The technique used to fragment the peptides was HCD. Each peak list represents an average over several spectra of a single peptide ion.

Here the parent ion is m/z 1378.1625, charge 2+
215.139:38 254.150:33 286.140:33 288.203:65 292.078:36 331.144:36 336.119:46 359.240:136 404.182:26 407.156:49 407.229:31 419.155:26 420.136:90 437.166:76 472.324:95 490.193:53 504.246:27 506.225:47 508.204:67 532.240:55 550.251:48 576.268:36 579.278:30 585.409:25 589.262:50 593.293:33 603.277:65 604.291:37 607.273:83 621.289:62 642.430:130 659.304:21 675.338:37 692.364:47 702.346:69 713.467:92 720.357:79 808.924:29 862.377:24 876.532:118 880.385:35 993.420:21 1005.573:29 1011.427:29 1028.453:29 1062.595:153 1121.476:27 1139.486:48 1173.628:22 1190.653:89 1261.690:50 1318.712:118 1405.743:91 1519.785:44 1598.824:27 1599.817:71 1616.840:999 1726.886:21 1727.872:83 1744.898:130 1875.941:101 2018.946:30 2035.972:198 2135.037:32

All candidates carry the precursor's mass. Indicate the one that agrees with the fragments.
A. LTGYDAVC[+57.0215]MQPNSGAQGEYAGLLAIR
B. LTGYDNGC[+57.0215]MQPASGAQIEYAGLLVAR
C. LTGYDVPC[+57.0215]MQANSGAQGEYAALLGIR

Choice A (LTGYDAVC[+57.0215]MQPNSGAQGEYAGLLAIR).

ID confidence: 0.99
Peak identities: 1616.840 -> y16 | 2035.972 -> y19 | 1062.595 -> y10 | 359.240 -> y3 | 642.430 -> y6 | 1744.898 -> y17 | 876.532 -> y8 | 1318.712 -> y13 | 1875.941 -> y18 | 472.324 -> y4 | 713.467 -> y7 | 1405.743 -> y14 | 420.136 -> C[+57.0215]MQ internal | 1190.653 -> y11 | 1727.872 -> y17-NH3 | 720.357 -> b7 | 437.166 -> TGYD internal | 1599.817 -> y16-NH3 | 702.346 -> b7-H2O | 288.203 -> y2 | 603.277 -> b6-H2O | 621.289 -> b6 | 532.240 -> b5-H2O | 1261.690 -> y12 | 407.156 -> GYDA internal | 1139.486 -> b10 | 550.251 -> b5 | 692.364 -> a7 | 336.119 -> GYD internal | 1519.785 -> y15 | 215.139 -> b2 | 331.144 -> AVC[+57.0215] internal | 292.078 -> C[+57.0215]M internal | 880.385 -> b8 | 593.293 -> a6 | 254.150 -> b3-H2O | 286.140 -> DAV internal | 2135.037 -> y20 | 2018.946 -> y19-NH3 | 1005.573 -> y9 | 808.924 -> y16 2+ | 1011.427 -> b9 | 1121.476 -> b10-H2O | 1598.824 -> y16-H2O | 585.409 -> y5 | 862.377 -> b8-H2O | 1173.628 -> y11-NH3 | 993.420 -> b9-H2O | 1726.886 -> y17-H2O